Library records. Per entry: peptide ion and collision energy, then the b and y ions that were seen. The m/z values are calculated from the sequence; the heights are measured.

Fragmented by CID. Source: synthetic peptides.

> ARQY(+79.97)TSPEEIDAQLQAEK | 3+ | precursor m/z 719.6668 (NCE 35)
228.146 1 b2
276.155 6 y2
294.671 2 y5²⁺
300.121 2 b4²⁺
347.193 33 y3
356.204 9 b3
358.701 3 y6²⁺
394.160 3 b6²⁺
442.687 4 b7²⁺
451.733 2 y8²⁺
475.251 38 y4
507.208 10 b8²⁺
508.275 10 y9²⁺
571.729 47 b9²⁺
572.796 13 y10²⁺
588.335 35 y5
599.234 4 b4
628.271 42 b10²⁺
637.317 7 y11²⁺
685.785 91 b11²⁺
700.281 20 b5
729.360 3 y13²⁺
779.883 6 y14²⁺
785.333 48 b13²⁺
787.431 54 y7
841.875 94 b14²⁺
884.366 12 b7
901.398 2 y15²⁺
902.458 58 y8
905.904 100 b15²⁺
941.423 42 b16²⁺
965.427 3 y16²⁺
1005.944 98 b17²⁺
1013.409 8 b8
1015.542 16 y9
1043.478 3 y17²⁺
1142.451 22 b9
1144.584 5 y10
1255.535 5 b10
1273.627 2 y11
1370.680 2 y12

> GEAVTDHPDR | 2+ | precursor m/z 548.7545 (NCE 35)
175.119 8 y1
187.071 21 b2
258.108 38 b3
290.146 2 y2
320.146 2 y5²⁺
357.177 11 b4
370.670 19 y6²⁺
387.199 56 y3
420.204 34 y7²⁺
455.723 100 y8²⁺
458.225 6 b5
520.244 4 y9²⁺
524.258 68 y4
573.251 5 b6
639.284 29 y5
710.310 29 b7
740.332 95 y6
839.401 15 y7
910.438 11 y8
922.390 14 b9

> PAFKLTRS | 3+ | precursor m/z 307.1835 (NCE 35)
169.097 9 b2
222.634 8 b4²⁺
238.645 14 y4²⁺
262.151 4 y2
279.176 20 b5²⁺
316.166 7 b3
363.199 42 y3
376.227 40 y6²⁺
407.750 2 b7²⁺
411.745 100 y7²⁺
444.261 9 b4
476.283 20 y4
604.378 2 y5

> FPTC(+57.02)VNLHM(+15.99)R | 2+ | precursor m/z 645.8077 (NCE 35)
245.128 6 b2
322.154 14 y2
343.674 1 y5²⁺
346.176 7 b3
459.213 29 y3
473.223 17 y7²⁺
485.234 3 b8²⁺
506.207 14 b4
523.747 41 y8²⁺
558.752 4 b9²⁺
572.297 100 y4
605.275 71 b5
686.340 40 y5
719.318 6 b6
785.409 19 y6
832.402 9 b7
945.439 30 y7
969.461 16 b8
1046.487 36 y8
1116.496 7 b9
1143.540 4 y9

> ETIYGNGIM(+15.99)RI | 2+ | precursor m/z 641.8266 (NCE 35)
231.098 5 b2
288.203 18 y2
344.182 12 b3
360.197 3 y6²⁺
388.708 3 y7²⁺
435.238 34 y3
470.239 44 y8²⁺
507.245 14 b4
526.781 48 y9²⁺
548.323 9 y4
564.266 7 b5
576.279 23 b10²⁺
577.305 20 y10²⁺
605.344 51 y5
678.309 3 b6
719.387 26 y6
735.331 1 b7
776.408 100 y7
848.415 3 b8
939.472 59 y8
995.450 5 b9
1052.556 5 y9

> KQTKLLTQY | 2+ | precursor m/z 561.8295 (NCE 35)
182.081 7 y1
257.161 12 b2
310.140 28 y2
356.739 2 b6²⁺
358.208 16 b3
407.263 9 b7²⁺
411.187 32 y3
471.293 65 b8²⁺
486.303 23 b4
497.782 9 y8²⁺
524.271 14 y4
599.388 30 b5
637.356 12 y5
712.472 70 b6
765.451 19 y6
813.519 61 b7
866.498 77 y7
941.578 11 b8
994.557 100 y8

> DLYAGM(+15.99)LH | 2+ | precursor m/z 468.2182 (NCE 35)
156.077 4 y1
229.118 39 b2
269.161 4 y2
354.163 52 y6²⁺
392.182 52 b3
410.705 2 y7²⁺
416.196 3 y3
473.218 32 y4
520.240 2 b5
544.255 79 y5
667.276 2 b6
707.318 100 y6
780.360 1 b7

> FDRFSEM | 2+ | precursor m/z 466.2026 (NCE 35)
150.058 26 y1
263.103 6 b2
279.101 4 y2
327.156 1 b5²⁺
366.133 4 y3
391.677 21 b6²⁺
392.668 1 y6²⁺
419.204 30 b3
513.201 5 y4
566.272 12 b4
653.304 27 b5
669.302 13 y5
782.347 100 b6
784.329 7 y6

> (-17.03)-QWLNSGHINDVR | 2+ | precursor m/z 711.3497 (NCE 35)
274.187 74 y2
298.119 2 b2
389.214 3 y3
405.714 2 y7²⁺
411.203 6 b3
449.230 2 y8²⁺
503.257 18 y4
506.252 9 y9²⁺
525.246 2 b4
562.794 9 y10²⁺
612.278 5 b5
616.341 18 y5
624.294 2 b11²⁺
753.400 14 y6
806.358 20 b7
810.422 21 y7
897.454 17 y8
919.442 16 b8
1011.497 8 y9
1033.485 6 b9
1148.512 100 b10
1247.580 6 b11

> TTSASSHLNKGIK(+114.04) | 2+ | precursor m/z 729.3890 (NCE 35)
261.156 67 y1
290.135 2 b3
361.172 1 b4
374.240 9 y2
431.261 26 y3
448.204 2 b5
462.275 2 y7²⁺
505.791 2 y8²⁺
542.773 2 b11²⁺
549.307 9 y9²⁺
559.356 18 y4
584.825 19 y10²⁺
599.315 7 b12²⁺
628.341 52 y11²⁺
672.295 79 b7
673.399 39 y5
678.865 7 y12²⁺
785.379 25 b8
786.483 35 y6
899.422 13 b9
923.542 24 y7
1010.574 29 y8
1027.517 35 b10
1084.538 8 b11
1097.606 16 y9
1168.643 6 y10
1197.622 100 b12
1255.675 5 y11

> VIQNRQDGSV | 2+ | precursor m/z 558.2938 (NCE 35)
213.160 33 b2
341.218 23 b3
370.214 4 b6²⁺
377.167 23 y4
452.218 100 y8²⁺
455.261 8 b4
456.238 4 b8²⁺
505.225 42 y5
508.760 21 y9²⁺
611.362 33 b5
661.326 10 y6
739.421 31 b6
775.369 48 y7
903.428 71 y8
1016.512 2 y9